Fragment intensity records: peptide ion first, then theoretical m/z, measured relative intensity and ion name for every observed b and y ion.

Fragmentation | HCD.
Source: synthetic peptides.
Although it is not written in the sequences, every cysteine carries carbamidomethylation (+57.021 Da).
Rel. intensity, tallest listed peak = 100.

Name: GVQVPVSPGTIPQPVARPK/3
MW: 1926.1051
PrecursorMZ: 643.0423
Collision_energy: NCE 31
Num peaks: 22
157.097 24 b2
244.166 3 y2
285.156 100 b3
334.216 3 y6++
384.224 14 b4
400.267 2 y3
446.772 12 y8++
471.304 3 y4
570.372 1 y5
630.875 34 y12++
667.425 29 y6
674.391 32 y13++
723.925 2 y14++
772.451 76 y15++
795.484 2 y7
821.986 13 y16++
892.536 78 y8
1005.620 6 y9
1106.668 2 y10
1163.690 3 y11
1260.742 17 y12
1347.774 7 y13

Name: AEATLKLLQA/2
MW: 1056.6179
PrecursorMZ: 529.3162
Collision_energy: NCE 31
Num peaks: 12
201.087 100 b2
218.114 11 y2
272.124 14 b3
343.234 3 y6++
373.172 8 b4
486.256 7 b5
572.377 15 y5
685.461 10 y6
727.435 17 b7
786.508 16 y7
840.519 23 b8
857.545 27 y8

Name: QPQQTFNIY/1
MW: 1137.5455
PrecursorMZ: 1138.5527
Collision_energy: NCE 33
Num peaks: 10
226.119 24 b2
295.165 3 y2
354.177 100 b3
482.236 7 b4
583.283 8 b5
730.352 4 b6
844.395 7 b7
913.441 4 y7
957.479 8 b8
1010.494 3 y8